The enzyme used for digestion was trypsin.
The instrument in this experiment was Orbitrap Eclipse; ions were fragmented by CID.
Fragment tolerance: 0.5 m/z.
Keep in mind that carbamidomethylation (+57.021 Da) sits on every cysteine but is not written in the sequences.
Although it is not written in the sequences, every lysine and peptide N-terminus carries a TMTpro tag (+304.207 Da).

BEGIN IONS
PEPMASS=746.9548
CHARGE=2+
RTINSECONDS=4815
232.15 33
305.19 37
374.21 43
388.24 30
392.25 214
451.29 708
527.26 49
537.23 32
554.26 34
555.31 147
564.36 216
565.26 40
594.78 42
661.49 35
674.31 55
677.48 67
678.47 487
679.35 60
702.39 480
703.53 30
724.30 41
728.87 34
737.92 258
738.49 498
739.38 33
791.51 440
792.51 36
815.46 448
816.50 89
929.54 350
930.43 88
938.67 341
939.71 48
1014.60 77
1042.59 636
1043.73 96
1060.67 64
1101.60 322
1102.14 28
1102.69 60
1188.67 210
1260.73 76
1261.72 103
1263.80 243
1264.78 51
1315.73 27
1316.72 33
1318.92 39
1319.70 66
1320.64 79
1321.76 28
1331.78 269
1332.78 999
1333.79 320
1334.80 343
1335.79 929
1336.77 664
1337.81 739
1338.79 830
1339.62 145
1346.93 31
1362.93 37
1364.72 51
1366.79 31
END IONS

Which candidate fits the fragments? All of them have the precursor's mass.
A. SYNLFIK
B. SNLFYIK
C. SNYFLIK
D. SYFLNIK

It's D: SYFLNIK.

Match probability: 0.99
Explained peaks: b1 (392.25); y1 (451.29); a2 (527.26); b2-18 (537.23); b2 (555.31); y2 (564.36); y2 iso1 (565.26); y3-17 (661.49); a3 (674.31); y3 (678.47); y3 iso1 (679.35); b3 (702.39); b3 iso1 (703.53); precursor-18^2 (737.92); y4 (791.51); y4 iso1 (792.51); b4 (815.46); b4 iso1 (816.50); b5 (929.54); b5 iso1 (930.43); y5 (938.67); y5 iso1 (939.71); a6 (1014.60); b6 (1042.59); b6 iso1 (1043.73); y6 (1101.60)